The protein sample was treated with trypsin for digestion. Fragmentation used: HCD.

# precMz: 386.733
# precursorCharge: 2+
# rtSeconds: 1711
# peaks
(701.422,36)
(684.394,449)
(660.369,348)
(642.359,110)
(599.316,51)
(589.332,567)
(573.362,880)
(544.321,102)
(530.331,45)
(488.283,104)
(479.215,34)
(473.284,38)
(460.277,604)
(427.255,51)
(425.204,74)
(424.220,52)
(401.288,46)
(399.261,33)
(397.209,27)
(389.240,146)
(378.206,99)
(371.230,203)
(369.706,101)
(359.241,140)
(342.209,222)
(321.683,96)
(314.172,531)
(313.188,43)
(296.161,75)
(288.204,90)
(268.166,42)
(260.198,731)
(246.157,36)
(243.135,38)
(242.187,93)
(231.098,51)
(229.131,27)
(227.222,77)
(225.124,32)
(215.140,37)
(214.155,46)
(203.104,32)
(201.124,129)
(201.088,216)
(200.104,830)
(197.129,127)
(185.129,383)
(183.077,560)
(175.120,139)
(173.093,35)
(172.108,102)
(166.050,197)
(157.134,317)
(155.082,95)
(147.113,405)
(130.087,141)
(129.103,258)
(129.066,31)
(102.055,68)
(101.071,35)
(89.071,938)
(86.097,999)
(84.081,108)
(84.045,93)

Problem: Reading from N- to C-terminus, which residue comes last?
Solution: Residue: lysine (K).

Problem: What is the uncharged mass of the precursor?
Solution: 771.451 Da, where the mass equals 2 times (m/z − 1.00728).

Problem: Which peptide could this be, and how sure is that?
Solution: AQIEALK
P(correct): 0.85
Next best: AQLEALK, probability 0.05
Leucine and isoleucine cannot be told apart here.

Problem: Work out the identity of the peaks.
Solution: immonium E-H2O at 84.045, immonium K-NH3 at 84.081, immonium L/I at 86.097, immonium Q at 101.071, immonium E at 102.055, y1-H2O at 129.103, y1-NH3 at 130.087, y1 at 147.113, int(AL-CO) at 157.134, a2 at 172.108, int(EA-CO) at 173.093, b2-NH3 at 183.077, int(AL) at 185.129, b2 at 200.104, int(EA) at 201.088, int(IE-CO) at 215.140, int(IE-H2O) at 225.124, y2-H2O at 242.187, int(IE) at 243.135, y2 at 260.198, b3-NH3 at 296.161, b3 at 313.188, int(IEA) at 314.172, y6-H2O²⁺ at 342.209, b4-H2O at 424.220, b4-NH3 at 425.204, int(IEAL) at 427.255, y4 at 460.277, y5 at 573.362, y6-NH3 at 684.394, y6 at 701.422

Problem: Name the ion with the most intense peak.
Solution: The ion observed at m/z 86.097 is immonium L/I. It represents the immonium ion of leucine or isoleucine.